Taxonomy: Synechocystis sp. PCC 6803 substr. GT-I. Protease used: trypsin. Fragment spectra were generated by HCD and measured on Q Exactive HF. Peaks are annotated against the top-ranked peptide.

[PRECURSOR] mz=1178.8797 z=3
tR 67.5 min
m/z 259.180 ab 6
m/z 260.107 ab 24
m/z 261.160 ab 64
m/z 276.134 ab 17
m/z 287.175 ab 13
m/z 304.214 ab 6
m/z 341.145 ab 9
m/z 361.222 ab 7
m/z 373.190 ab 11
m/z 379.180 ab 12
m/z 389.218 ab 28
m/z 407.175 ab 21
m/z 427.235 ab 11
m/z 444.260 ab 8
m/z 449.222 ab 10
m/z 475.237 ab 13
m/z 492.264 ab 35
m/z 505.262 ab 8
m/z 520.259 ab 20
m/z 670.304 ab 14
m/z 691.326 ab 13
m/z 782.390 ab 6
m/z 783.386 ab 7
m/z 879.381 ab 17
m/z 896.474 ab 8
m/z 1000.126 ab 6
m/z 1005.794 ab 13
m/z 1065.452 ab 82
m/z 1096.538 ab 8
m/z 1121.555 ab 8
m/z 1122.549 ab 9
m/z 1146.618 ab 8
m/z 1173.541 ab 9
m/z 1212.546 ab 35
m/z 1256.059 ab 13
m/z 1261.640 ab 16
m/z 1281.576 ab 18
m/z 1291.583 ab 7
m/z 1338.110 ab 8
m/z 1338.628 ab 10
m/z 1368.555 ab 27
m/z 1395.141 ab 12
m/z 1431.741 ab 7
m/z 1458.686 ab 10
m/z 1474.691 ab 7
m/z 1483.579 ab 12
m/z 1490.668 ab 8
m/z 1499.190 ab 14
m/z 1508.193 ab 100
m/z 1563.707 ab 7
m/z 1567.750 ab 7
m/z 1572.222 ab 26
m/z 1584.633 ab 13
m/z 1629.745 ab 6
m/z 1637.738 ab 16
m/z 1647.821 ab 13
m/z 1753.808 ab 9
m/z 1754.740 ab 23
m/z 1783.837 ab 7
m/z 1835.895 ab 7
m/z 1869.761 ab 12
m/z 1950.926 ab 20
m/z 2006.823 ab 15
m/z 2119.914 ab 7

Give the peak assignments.
505.262 = y4; 691.326 = y6 +GE; 879.381 = y8 +GM; 1065.452 = y10 +GE; 1368.555 = y13 +STN(deam); 1483.579 = y14 +D; 1584.633 = y15 +T; 1754.740 = y17 +GL; 1869.761 = y18 +D; 2006.823 = y19 +H; 2119.914 = y20 +L; 1173.541 = y22^2 +LL; 1281.576 = y24^2 +TD; 1338.110 = y25^2 +L; 1395.141 = y26^2 +N; 1508.193 = y28^2 +PE; 1572.222 = y30^2 +GA; 1637.738 = y31^2 +M; 261.160 = b2 +FL; 449.222 = b4 +MG; 520.259 = b5 +A; 1499.190 = y28-H2O^2; 1563.707 = y30-NH3^2; 492.264 = a5; 260.107 = MGA internal; 341.145 = PEN internal; 373.190 = LMGA internal; 670.304 = PENLTD internal

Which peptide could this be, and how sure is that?
FLMGAPENLTDLLLHDGLTDSTN(deam)GEGMGEQTEK
Confidence in the match: 98%
Also possible: none in contention

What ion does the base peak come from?
Identity of m/z 1508.193: y28^2 - the last 28 residues (PENLTDLLLHDGLTDSTNGEGMGEQTEK), charge 2+.

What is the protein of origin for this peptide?
Acetyl-CoA acetyltransferase (phaA, P73825), residues 135 to 167.